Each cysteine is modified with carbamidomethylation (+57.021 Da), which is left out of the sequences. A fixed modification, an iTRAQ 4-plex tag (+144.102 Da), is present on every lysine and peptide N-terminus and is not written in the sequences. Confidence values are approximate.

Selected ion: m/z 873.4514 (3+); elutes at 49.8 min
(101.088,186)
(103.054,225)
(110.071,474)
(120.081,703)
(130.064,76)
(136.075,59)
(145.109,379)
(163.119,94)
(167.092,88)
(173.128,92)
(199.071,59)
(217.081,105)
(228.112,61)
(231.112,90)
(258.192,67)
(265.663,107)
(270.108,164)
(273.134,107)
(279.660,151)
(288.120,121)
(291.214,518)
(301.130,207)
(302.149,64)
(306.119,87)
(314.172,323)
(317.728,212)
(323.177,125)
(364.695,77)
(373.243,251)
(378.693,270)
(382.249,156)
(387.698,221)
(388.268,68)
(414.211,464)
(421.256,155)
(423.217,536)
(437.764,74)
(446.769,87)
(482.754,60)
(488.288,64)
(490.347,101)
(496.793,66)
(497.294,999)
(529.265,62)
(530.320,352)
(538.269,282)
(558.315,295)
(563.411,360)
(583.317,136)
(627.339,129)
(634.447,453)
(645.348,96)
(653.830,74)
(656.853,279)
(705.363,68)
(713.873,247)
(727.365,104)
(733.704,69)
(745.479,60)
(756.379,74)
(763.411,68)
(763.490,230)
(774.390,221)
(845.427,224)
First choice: LYHSEAFTVNFGDTEEAKK
Est. probability: 99%
Molecular formula: C110[13C]9H180N27[15N]3O36
Monoisotopic mass: 2617.3390 Da
Bonds covered: 16 of 18
Protein: Alpha-1-antitrypsin (SERPINA1, P01009)
Neutral mass: 2617.332 Da
Order not shown by the fragments: F7-T8, G12-D13
Interpreted peaks: imm. H at 110.07, imm. F at 120.08, imm. Y at 136.08, intact tag at 145.11, SE-H2O internal at 199.07, SE internal at 217.08, b1 at 258.19, SEA-H2O internal at 270.11, YH-CO internal at 273.13, b3^2 at 279.66, SEA internal at 288.12, y1 at 291.21, YH internal at 301.13, b4-H2O^2 at 314.17, y3^2 at 317.73, b4^2 at 323.18, y4-H2O^2 at 373.24, b5-H2O^2 at 378.69, y4^2 at 382.25, b5^2 at 387.70, b6-H2O^2 at 414.21, b2 at 421.26, b6^2 at 423.22, y5-H2O^2 at 437.76, y5^2 at 446.77, y6-H2O^2 at 488.29, y6^2 at 497.29, a3 at 530.32, b8-H2O^2 at 538.27, b3 at 558.32, y2 at 563.41, y8^2 at 583.32, b4-H2O at 627.34, y3 at 634.45, b4 at 645.35, b10^2 at 653.83, y9^2 at 656.85, y10-NH3^2 at 705.36, y10^2 at 713.87, b11^2 at 727.37, y4-H2O at 745.48, b5-H2O at 756.38, y11^2 at 763.41, y4 at 763.49, b5 at 774.39, b6 at 845.43

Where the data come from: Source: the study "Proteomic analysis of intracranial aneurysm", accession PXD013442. The sample was sourced from Homo sapiens. Sample conditions: material: brain vessel tissue; groups in itraq mix: control and three intracranial aneurysm subgroups (pooled). The protease here was trypsin. Setup: LTQ Orbitrap, HCD.